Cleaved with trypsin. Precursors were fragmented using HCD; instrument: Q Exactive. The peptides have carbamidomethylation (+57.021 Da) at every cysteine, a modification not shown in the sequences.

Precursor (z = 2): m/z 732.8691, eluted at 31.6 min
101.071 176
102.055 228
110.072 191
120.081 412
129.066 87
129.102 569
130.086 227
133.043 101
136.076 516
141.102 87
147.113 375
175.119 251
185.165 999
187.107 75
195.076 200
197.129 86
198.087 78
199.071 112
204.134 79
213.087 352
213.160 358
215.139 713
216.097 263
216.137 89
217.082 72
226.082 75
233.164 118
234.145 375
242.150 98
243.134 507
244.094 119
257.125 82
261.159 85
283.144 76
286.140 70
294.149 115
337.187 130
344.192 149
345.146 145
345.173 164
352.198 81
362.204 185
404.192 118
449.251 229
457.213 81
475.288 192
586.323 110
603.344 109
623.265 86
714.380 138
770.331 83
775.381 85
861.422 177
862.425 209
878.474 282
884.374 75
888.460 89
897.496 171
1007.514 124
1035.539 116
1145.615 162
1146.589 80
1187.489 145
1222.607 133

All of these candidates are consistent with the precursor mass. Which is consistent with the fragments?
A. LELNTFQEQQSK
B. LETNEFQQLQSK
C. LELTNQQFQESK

Option B: LETNEFQQLQSK. Totals of matched b and y ions: 5 for A, 9 for B and 4 for C.

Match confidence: secure
Peak labels:
| m/z | ion |
|---|---|
| 101.071 | Imm-Q |
| 102.055 | Imm-E |
| 120.081 | Imm-F |
| 129.102 | y1-H2O |
| 130.086 | y1-NH3 |
| 147.113 | y1 |
| 215.139 | a2 |
| 216.137 | y2-H2O |
| 234.145 | y2 |
| 243.134 | b2 |
| 344.192 | y3-H2O |
| 345.173 | y3-NH3 |
| 362.204 | y3 |
| 404.192 | int. FQQ |
| 475.288 | y4 |
| 586.323 | y5-NH3 |
| 603.344 | y5 |
| 714.380 | y6-NH3 |
| 878.474 | y7 |
| 1007.514 | y8 |
| 1222.607 | y10 |